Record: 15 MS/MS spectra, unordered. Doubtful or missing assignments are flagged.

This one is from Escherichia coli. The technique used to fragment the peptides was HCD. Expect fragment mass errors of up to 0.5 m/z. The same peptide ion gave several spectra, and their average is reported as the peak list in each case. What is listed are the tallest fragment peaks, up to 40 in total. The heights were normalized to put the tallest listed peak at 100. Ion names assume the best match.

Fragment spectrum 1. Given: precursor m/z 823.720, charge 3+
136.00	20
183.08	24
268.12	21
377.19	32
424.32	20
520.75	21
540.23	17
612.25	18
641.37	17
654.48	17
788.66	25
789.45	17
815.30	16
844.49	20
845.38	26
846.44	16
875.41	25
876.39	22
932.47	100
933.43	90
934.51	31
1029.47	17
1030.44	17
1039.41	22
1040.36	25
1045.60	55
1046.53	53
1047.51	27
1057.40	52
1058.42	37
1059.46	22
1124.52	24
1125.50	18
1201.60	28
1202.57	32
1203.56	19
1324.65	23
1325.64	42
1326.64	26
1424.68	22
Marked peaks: y3 = 377.19, y4 = 540.23, b4 = 612.25, y5 = 641.37, b11-H2O++ = 654.48, y7 = 875.41, y8 = 932.47, a8 = 1030.44, b8-H2O = 1040.36, y9 = 1045.60, y11 = 1201.60, b11 = 1325.64, b11 iso1 = 1326.64, b12 = 1424.68
Proposed peptide: YRYEEDN[Deamidated]SPLGVIGSFTYTEK (prob. 99%)
Molecular formula: C111H161N25O39

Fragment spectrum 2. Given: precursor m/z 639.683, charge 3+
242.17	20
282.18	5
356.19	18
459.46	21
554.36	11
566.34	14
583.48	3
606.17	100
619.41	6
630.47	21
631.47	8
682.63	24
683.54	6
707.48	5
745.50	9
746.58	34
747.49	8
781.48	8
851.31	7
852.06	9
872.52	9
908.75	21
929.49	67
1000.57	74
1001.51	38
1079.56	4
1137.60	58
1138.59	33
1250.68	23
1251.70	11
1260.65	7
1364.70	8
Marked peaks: b8++ = 459.46, b5 = 554.36, y16+++ = 606.17, y5 = 630.47, y5 iso1 = 631.47, y12++ = 682.63, y13++ = 746.58, y7 = 872.52, y16++ = 908.75, y8 = 929.49, y9 = 1000.57, y9 iso1 = 1001.51, y10 = 1137.60, y10 iso1 = 1138.59, y11 = 1250.68, y11 iso1 = 1251.70
Proposed peptide: TPNIQIIHAGLEC[Carbamidomethyl]GL[Label:13C(6)]FK (prob. 99%)
Molecular formula: C80[13C]6H139N23O24S

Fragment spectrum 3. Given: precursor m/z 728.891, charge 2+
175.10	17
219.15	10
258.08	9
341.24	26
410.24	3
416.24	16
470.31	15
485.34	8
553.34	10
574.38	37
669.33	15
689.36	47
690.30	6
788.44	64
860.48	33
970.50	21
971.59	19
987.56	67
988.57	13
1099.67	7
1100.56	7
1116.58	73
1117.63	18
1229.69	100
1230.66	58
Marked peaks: y1 = 175.10, b3 = 341.24, y3 = 416.24, b4 = 470.31, y9-H2O++ = 485.34, y5 = 574.38, b6 = 669.33, y6 = 689.36, y6 iso1 = 690.30, y7 = 788.44, b9 = 970.50, y9 = 987.56, y9 iso1 = 988.57, y10-NH3 = 1099.67, y10 = 1116.58, y10 iso1 = 1117.63, y11 = 1229.69, y11 iso1 = 1230.66
Proposed peptide: VQLEQAVDSALQR (prob. 99%)
Molecular formula: C61H105N19O22

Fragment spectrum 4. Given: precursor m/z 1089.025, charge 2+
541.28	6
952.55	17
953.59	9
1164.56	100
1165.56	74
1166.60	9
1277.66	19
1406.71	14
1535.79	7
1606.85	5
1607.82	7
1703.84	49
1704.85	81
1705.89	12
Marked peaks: y8 = 952.55, y8 iso1 = 953.59, y10 = 1164.56, y10 iso1 = 1165.56, y11 = 1277.66, y12 = 1406.71, y13 = 1535.79, y14 = 1606.85, y15 = 1703.84
Proposed peptide: SATDVPAEELPDSEMFLLGR (prob. 90%)
Molecular formula: C94H149N23O34S

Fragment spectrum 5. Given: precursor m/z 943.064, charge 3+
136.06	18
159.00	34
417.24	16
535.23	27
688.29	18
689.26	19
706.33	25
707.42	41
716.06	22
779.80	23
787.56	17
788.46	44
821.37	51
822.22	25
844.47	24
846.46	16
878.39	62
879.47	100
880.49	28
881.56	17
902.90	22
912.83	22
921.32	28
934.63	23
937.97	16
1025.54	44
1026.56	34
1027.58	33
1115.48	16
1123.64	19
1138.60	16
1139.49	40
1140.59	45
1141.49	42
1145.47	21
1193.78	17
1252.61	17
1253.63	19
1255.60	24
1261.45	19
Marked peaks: immonium Y = 136.06, immonium W = 159.00, y4 = 535.23, y6-NH3 = 689.26, y6 = 706.33, b13++ = 788.46, y7 = 821.37, y7 iso1 = 822.22, y8 = 878.39, y9 = 1025.54, y9 iso1 = 1026.56, y10 = 1139.49, b9 = 1145.47, y11 = 1252.61
Proposed peptide: YWHN[Deamidated]GGQWN[Deamidated]DDAELNFGN[Deamidated]GNFNVR (prob. 60%) or YWHN[Deamidated]GGQWN[Deamidated]DDAELNFGNGN[Deamidated]FNVR (prob. 20%) or YWHN[Deamidated]GGQWNDDAELN[Deamidated]FGN[Deamidated]GNFNVR (prob. 5%) or something else (prob. 15%)
The fragments leave the site open.

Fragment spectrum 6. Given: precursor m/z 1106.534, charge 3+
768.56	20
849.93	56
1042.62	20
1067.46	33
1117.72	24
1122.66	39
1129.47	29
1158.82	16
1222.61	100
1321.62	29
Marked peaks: b7 = 768.56, b10 = 1067.46, y11 = 1222.61, y12 = 1321.62
Proposed peptide: VNEILQADAINGTDNEVVTVTDENTGEISEK (prob. 60%) or something else (prob. 40%)

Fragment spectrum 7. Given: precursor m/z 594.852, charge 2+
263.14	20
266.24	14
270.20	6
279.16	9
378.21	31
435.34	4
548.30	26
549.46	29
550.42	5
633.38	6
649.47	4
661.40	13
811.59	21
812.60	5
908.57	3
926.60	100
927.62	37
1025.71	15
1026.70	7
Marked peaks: b2 = 263.14, y2 = 266.24, b3 = 378.21, y5 = 549.46, y5 iso1 = 550.42, y7 = 811.59, y7 iso1 = 812.60, y8-H2O = 908.57, y8 = 926.60, y8 iso1 = 927.62, y9 = 1025.71, y9 iso1 = 1026.70
Proposed peptide: YVDYVLGIL[Label:13C(6)]K (prob. 99%)
Molecular formula: C52[13C]6H91N11O15

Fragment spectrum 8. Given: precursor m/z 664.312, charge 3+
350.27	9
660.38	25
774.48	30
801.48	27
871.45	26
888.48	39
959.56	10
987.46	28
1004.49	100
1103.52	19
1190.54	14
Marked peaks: y5 = 660.38, y6 = 774.48, b8 = 801.48, y7-H2O or b9-NH3 = 871.45, b9 = 888.48, a10 = 959.56, b10 or y8-NH3 = 987.46, y8 = 1004.49, y9 = 1103.52, y10 = 1190.54
Proposed peptide: RPFAGNTGSVDDNDEIQR (prob. 90%)
Molecular formula: C81H127N27O32

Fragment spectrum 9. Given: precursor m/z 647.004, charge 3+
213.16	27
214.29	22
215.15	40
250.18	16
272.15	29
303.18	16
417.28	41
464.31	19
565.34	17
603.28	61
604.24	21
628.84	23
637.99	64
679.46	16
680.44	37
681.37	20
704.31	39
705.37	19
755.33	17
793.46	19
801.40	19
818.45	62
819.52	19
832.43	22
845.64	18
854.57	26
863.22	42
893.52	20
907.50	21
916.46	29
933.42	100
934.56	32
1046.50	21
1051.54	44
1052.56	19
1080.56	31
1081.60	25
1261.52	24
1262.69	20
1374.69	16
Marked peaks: y2 = 303.18, y3 = 417.28, b5 = 565.34, y4 = 603.28, y4 iso1 = 604.24, y5 = 704.31, y5 iso1 = 705.37, y6-NH3 = 801.40, y6 = 818.45, y6 iso1 = 819.52, b8 = 893.52, y7-NH3 = 916.46, y7 = 933.42, y7 iso1 = 934.56, y8 = 1046.50, y10 = 1261.52, y10 iso1 = 1262.69, y11 = 1374.69
Proposed peptide: TL[Label:13C(6)]TDKLTNIDNTWNQR (prob. 99%)
Molecular formula: C76[13C]6H133N25O29

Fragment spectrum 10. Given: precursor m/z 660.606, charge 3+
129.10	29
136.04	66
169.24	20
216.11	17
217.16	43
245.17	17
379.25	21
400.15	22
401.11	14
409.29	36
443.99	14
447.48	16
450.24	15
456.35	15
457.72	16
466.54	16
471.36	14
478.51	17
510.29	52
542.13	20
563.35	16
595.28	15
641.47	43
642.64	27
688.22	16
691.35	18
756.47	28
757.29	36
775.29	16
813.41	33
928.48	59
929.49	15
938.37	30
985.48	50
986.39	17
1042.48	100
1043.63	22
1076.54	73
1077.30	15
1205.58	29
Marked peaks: immonium Y = 136.04, b2 = 216.11, a3 = 245.17, y3 = 409.29, y4 = 510.29, y5 = 641.47, b7 = 688.22, y6 = 756.47, b8-H2O = 757.29, b8 = 775.29, y7 = 813.41, y8 = 928.48, y8 iso1 = 929.49, b9 = 938.37, y9 = 985.48, y9 iso1 = 986.39, y10 = 1042.48, y10 iso1 = 1043.63, y11 = 1205.58
Proposed peptide: SKGN[Deamidated]GENSYGGN[Deamidated]GDMTYAR (prob. 70%) or SKGNGEN[Deamidated]SYGGN[Deamidated]GDMTYAR (prob. 25%)
The fragments leave the site open.

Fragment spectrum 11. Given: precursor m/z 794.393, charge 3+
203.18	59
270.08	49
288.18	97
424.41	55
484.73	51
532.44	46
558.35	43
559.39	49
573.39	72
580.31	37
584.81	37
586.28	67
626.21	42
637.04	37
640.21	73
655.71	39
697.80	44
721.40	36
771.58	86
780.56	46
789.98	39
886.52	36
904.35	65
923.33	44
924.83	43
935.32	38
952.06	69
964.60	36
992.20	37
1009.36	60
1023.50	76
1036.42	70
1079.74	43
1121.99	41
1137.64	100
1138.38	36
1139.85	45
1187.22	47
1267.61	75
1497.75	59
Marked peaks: a2 = 203.18, y2 = 288.18, y4 = 532.44, b5 = 558.35, b7 = 771.58, y8 = 1023.50, y9 = 1137.64, y12 = 1497.75
Proposed peptide: TELTLNVLQTMNAQEYEDIR (prob. 90%)
Molecular formula: C101H165N27O37S

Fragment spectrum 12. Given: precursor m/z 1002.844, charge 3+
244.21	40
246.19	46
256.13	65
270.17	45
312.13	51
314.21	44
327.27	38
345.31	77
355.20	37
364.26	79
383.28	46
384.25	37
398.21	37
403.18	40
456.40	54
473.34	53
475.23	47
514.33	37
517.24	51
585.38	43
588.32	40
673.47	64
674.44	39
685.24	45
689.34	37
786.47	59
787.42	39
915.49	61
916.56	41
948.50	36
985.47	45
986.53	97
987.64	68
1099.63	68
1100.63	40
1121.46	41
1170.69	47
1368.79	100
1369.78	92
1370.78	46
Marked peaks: y2 = 246.19, b3-H2O = 256.13, y3-H2O = 327.27, y3 = 345.31, b5-H2O = 398.21, y4 = 473.34, y6 = 673.47, b7 = 689.34, y7 = 786.47, y8 = 915.49, y8 iso1 = 916.56, y9 = 986.53, y9 iso1 = 987.64, y10 = 1099.63, y10 iso1 = 1100.63, b11 = 1121.46, y11 = 1170.69, y13 = 1368.79, y13 iso1 = 1369.78
Proposed peptide: TTAAAC[Carbamidomethyl]LMTEAPSFAN[Deamidated]PTALAELSIQVVK (prob. 90%)
Molecular formula: C131H216N32O44S2

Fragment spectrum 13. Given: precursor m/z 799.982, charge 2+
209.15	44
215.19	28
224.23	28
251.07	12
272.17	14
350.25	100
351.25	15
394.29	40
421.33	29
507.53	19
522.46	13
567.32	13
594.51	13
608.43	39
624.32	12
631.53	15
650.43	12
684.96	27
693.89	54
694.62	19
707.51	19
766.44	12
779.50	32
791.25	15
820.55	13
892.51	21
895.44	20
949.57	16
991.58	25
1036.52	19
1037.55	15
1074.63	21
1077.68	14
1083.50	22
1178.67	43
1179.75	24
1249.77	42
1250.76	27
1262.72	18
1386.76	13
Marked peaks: b3 = 350.25, b3 iso1 = 351.25, y4 = 394.29, b4 = 421.33, y5 = 507.53, b5 = 522.46, y6 = 608.43, b6 = 650.43, y13-H2O++ = 684.96, y13++ = 693.89, y7 = 707.51, b7 = 779.50, p-H2O++ = 791.25, y8 = 820.55, b8 = 892.51, y9 = 949.57, b9 = 991.58, b10-H2O = 1074.63, y10 = 1077.68, y11 = 1178.67, y11 iso1 = 1179.75, y12 = 1249.77, y12 iso1 = 1250.76, b12 = 1262.72, y13 = 1386.76
Proposed peptide: VLHATQELVTLGL[Label:13C(6)]AK (prob. 99%)
Molecular formula: C66[13C]6H125N19O21

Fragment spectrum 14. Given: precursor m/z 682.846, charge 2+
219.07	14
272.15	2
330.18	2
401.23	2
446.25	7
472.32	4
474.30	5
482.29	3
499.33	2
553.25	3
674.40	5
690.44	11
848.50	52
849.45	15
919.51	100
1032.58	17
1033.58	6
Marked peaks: b2 = 219.07, b4 = 446.25, y4 = 474.30, b5-H2O = 499.33, y6 = 690.44, y8 = 848.50, y8 iso1 = 849.45, y9 = 919.51, y10 = 1032.58, y10 iso1 = 1033.58
Proposed peptide: SMNIAASSELVSR (prob. 99%)
Molecular formula: C55H97N17O21S

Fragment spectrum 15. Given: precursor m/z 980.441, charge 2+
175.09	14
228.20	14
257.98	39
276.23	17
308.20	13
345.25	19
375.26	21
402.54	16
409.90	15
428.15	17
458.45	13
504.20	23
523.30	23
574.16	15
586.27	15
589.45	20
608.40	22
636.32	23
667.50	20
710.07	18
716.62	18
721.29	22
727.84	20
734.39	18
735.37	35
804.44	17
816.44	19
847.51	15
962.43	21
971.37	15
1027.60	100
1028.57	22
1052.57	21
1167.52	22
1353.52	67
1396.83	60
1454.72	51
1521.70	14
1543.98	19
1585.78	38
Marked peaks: b2 or y1 = 175.09, b3-H2O = 257.98, b3 = 276.23, b4 or y3 = 375.26, y4 = 504.20, b6-H2O = 589.45, a7 = 636.32, y5 = 667.50, y12++ = 727.84, y6 = 804.44, p-H2O++ = 971.37, y8 = 1052.57, y9 = 1167.52, y11 = 1353.52, y12 = 1454.72, y13 = 1585.78
Proposed peptide: SSTVMTGEDTFHYESLR (prob. 99%)
Molecular formula: C83H126N22O31S